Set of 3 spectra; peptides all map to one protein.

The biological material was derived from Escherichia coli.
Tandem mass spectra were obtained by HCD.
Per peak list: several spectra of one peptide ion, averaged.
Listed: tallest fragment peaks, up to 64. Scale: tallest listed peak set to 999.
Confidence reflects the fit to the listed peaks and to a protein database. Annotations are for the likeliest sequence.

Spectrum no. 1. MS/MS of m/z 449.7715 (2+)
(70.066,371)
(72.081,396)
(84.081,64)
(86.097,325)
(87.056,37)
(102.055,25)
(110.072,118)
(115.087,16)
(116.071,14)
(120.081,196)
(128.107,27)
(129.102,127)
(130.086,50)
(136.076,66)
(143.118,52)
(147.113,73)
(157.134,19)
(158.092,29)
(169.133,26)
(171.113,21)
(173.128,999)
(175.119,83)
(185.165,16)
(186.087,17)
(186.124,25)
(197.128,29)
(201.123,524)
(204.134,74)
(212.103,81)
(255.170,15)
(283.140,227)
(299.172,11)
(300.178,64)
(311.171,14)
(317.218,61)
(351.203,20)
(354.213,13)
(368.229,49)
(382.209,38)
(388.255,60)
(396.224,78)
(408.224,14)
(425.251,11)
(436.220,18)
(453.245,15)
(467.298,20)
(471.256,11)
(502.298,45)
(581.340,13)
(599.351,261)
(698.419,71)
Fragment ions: 147.113 = y1, 204.134 = y2, 317.218 = y3, 388.255 = y4, 502.298 = y5, 599.351 = y6, 300.178 = y6^2, 698.419 = y7, 201.123 = b2, 129.102 = y1-H2O, 130.086 = y1-NH3, 186.124 = y2-H2O, 173.128 = a2, 143.118 = internal LG-CO, 158.092 = internal NA-CO, 169.133 = internal VP-CO, 171.113 = internal LG, 186.087 = internal NA, 197.128 = internal VP, 212.103 = internal PN, 283.140 = internal PNA, 299.172 = internal NAL, 311.171 = internal VPN, 382.209 = internal VPNA, 396.224 = internal PNAL, 453.245 = internal PNALG, 70.066 = Imm-P, 72.081 = Imm-V, 84.081 = Imm-K-NH3, 86.097 = Imm-L/I, 87.056 = Imm-N
Suggested sequence: SIVPNALGK (0.99)

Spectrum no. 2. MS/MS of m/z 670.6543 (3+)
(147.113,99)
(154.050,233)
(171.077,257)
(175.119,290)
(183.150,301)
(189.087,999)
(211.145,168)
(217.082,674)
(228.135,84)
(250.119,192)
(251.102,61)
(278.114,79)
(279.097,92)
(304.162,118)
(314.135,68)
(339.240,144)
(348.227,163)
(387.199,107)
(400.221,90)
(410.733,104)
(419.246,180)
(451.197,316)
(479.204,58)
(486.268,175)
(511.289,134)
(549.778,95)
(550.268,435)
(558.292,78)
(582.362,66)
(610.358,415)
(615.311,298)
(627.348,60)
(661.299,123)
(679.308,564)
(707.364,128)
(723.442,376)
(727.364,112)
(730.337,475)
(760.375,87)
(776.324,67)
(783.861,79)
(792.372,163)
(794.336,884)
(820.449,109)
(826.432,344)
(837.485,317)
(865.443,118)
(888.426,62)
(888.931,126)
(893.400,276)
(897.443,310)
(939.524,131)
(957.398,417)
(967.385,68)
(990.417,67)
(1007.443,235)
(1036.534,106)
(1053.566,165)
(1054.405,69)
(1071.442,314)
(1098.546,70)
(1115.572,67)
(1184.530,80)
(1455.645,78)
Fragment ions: 175.119 = y1, 304.162 = y2, 451.197 = y3, 550.268 = y4, 679.308 = y5, 794.336 = y6, 957.398 = y7, 479.204 = y7^2, 1071.442 = y8, 1184.530 = y9, 1455.645 = y12, 792.372 = y13^2, 897.443 = y15^2, 217.082 = b2, 314.135 = b3, 727.364 = b7, 826.432 = b8, 939.524 = b9, 1053.566 = b10, 387.199 = y3-CH4SO, 486.268 = y4-CH4SO, 615.311 = y5-CH4SO, 661.299 = y5-H2O, 730.337 = y6-CH4SO, 776.324 = y6-H2O, 893.400 = y7-CH4SO, 1007.443 = y8-CH4SO, 760.375 = y13-CH4SO^2, 783.861 = y13-NH3^2, 865.443 = y15-CH4SO^2, 888.931 = y15-NH3^2, 1036.534 = b10-NH3, 189.087 = a2, 183.150 = internal PI-CO, 211.145 = internal PI, 228.135 = internal LN, 250.119 = internal NY-CO, 251.102 = internal YD-CO, 278.114 = internal NY, 279.097 = internal YD, 339.240 = internal PIK, 400.221 = internal KGDV, 511.289 = internal PIKGD, 610.358 = internal PIKGDV
Suggested sequence: SEPIKGDVLNYDEVM(+15.99)ER (0.99)

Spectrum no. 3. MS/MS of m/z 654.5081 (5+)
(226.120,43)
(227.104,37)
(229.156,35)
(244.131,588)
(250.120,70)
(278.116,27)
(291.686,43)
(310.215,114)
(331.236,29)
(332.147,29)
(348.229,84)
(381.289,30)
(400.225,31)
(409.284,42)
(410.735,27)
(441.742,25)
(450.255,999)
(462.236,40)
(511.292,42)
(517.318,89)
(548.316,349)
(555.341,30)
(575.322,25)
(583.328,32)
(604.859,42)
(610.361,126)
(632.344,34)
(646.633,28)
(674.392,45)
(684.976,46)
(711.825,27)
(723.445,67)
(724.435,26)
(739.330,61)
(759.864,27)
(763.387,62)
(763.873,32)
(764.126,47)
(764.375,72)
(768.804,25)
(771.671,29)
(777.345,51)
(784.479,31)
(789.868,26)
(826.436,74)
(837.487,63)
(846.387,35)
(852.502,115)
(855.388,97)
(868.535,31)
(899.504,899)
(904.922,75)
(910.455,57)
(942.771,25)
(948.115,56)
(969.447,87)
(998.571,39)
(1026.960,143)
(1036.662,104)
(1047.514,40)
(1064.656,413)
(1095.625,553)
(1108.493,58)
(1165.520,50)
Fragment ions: 331.236 = y3, 517.318 = y4, 632.344 = y5, 763.387 = y6, 910.455 = y7, 1047.514 = y8, 789.868 = y12^2, 855.388 = y13^2, 904.922 = y14^2, 969.447 = y15^2, 646.633 = y15^3, 1026.960 = y16^2, 684.976 = y16^3, 1108.493 = y17^2, 739.330 = y17^3, 1165.520 = y18^2, 777.345 = y18^3, 948.115 = y23^3, 826.436 = b8, 846.387 = y13-H2O^2
Suggested sequence: SEPIKGDVLNYDEVMERMDHFMDWLAK (0.99)

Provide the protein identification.
Formate acetyltransferase 1 (pflB, P09373).

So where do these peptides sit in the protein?
SEPIKGDVLNYDEVMER (463-479), SEPIKGDVLNYDEVMERMDHFMDWLAK (463-489), SIVPNALGK (669-677).

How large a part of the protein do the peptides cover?
Residues covered: 36; residues in the protein: 760; coverage: 5%.